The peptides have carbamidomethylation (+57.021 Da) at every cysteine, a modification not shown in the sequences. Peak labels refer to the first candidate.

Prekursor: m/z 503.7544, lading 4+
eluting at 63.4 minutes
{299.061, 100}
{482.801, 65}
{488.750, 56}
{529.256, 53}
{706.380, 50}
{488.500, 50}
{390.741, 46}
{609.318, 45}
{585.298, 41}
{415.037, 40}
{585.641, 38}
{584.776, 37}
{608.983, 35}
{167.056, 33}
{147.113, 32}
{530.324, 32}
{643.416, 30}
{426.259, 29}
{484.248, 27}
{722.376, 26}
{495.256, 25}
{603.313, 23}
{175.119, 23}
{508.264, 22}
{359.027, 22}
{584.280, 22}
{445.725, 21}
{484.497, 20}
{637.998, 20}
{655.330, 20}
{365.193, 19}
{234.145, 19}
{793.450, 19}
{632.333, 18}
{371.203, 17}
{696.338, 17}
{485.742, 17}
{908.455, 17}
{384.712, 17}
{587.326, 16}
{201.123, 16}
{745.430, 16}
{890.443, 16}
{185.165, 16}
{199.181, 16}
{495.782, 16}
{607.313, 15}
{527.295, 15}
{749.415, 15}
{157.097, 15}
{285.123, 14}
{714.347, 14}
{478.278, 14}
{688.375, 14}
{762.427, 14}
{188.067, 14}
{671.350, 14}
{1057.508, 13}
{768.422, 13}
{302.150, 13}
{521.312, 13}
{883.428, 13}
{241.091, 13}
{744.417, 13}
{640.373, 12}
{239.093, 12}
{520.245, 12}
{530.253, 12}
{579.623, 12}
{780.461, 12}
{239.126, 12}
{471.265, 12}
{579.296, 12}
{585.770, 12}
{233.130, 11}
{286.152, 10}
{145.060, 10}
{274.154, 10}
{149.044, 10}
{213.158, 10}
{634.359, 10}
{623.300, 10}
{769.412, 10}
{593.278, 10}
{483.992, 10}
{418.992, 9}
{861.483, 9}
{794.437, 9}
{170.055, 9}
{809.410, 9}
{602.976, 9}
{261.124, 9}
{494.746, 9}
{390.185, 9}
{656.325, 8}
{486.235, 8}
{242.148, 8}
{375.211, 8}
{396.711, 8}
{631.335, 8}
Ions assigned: 147.113: y1 | 234.145: y2 | 371.203: y3 | 508.264: y4 | 655.330: y5 | 768.422: y6 | 384.712: y6^2 | 883.428: y7 | 485.742: y8^2 | 1057.508: y9 | 529.256: y9^2 | 593.278: y10^2 | 585.298: y15^3 | 608.983: y16^3 | 637.998: y17^3 | 188.067: b2 | 714.347: b7 | 520.245: y9-H2O^2 | 584.280: y10-H2O^2 | 584.776: y10-NH3^2 | 170.055: b2-H2O | 241.091: b3-H2O | 696.338: b7-H2O | 609.318: y16^3+i
Ranking:
- [Carbamyl]-GSALRGELQSSDLFHHSK, 0.99
PTMs: carbamylation on the N-terminus | Explained intensity: 27% | Bonds covered: 14 of 17

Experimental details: In terms of species, the sample is from Homo sapiens. Experimental condition: strain: U2OS; treatment: hydroxyurea; time: 24 h; extract: His10-SUMO-2 conjugate purification (denaturing). The digestion used trypsin. Fragmentation was done with HCD.